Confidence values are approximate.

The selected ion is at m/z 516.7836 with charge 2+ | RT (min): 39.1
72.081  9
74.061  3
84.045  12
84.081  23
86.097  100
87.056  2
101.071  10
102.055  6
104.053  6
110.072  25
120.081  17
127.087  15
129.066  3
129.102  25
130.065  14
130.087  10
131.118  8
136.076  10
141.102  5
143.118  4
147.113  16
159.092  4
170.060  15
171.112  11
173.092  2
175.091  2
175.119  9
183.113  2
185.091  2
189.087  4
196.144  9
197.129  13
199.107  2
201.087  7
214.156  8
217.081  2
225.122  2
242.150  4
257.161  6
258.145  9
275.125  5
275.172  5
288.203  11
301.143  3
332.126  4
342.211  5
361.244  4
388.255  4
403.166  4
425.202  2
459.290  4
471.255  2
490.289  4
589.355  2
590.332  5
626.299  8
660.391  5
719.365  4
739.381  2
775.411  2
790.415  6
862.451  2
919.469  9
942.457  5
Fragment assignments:
y1 +K	147.113
y3 +TL	361.244
y4 +E	490.289
y5 +V	589.355
y6 +A	660.391
y8 +SD	862.451
y9 +G	919.469
b2 +LG	171.112
b3 +S	258.145
y1-H2O	129.102
y1-NH3	130.087
a2	143.118
immonium V	72.081
immonium T	74.061
immonium E-H2O	84.045
immonium K-NH3	84.081
immonium L/I	86.097
immonium E	102.055
Peptide call: LGSDAVETLK
ID confidence: 99%
Runners-up: nothing close
PTMs: none
Error: +2.7 ppm
Share of listed intensity explained: 47%
Bond coverage: 8 of 9
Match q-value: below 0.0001
Measured neutral mass: 1031.553 Da
Apparently also in the isolation window: QLAEMAIQK/2 at m/z 516.28, with b2 242.150, y2 275.172, y3 388.255, y4 459.290, y5 590.332, y7 790.415

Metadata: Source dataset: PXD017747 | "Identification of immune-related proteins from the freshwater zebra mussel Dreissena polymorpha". The sample is from Dreissena polymorpha. The digest was prepared with trypsin. Instrument: Q Exactive HF.